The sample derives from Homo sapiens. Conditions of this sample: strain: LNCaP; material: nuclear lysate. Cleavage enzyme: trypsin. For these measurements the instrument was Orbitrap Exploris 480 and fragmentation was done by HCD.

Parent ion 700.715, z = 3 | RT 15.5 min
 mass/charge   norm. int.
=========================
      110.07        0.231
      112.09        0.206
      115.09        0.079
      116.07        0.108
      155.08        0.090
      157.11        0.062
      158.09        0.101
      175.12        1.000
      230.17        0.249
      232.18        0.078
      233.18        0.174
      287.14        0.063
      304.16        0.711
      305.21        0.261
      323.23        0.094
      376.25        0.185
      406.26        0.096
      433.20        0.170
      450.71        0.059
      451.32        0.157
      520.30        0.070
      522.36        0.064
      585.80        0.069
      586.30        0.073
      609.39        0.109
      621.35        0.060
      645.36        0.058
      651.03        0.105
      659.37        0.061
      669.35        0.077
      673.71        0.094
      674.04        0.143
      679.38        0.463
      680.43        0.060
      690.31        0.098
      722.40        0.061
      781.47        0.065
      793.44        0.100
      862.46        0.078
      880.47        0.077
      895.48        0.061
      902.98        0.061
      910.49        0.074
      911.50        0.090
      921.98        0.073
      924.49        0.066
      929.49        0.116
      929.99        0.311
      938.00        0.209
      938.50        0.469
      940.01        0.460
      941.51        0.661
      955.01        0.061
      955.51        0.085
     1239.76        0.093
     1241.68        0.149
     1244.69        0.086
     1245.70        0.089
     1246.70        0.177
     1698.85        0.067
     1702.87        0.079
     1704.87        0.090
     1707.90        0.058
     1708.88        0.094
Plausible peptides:
1) (+304.21)-K(+304.21)EM(+15.99)QLRQEEER, 90%
PTMs: a TMTpro tag on the N-terminus, a TMTpro tag on K1 and oxidation on M3; Chemical formula: C75[13C]14H152N22[15N]4O29S; Calculated mass: 2099.1290 Da; Bonds covered: 4 of 10; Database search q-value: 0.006; Protein: Splicing factor, proline- and glutamine-rich (SFPQ, P23246)
Fragment assignments: 175.12 y1, 304.16 y2, 679.38 prec-64^3+, 305.21 cleaved tag, 112.09 imm R-17, 433.20 y3, 158.09 y1-17, 690.31 y5, 955.51 b10-17^2+ 13C, 287.14 y2-17, 157.11 y1-18, 955.01 b10-17^2+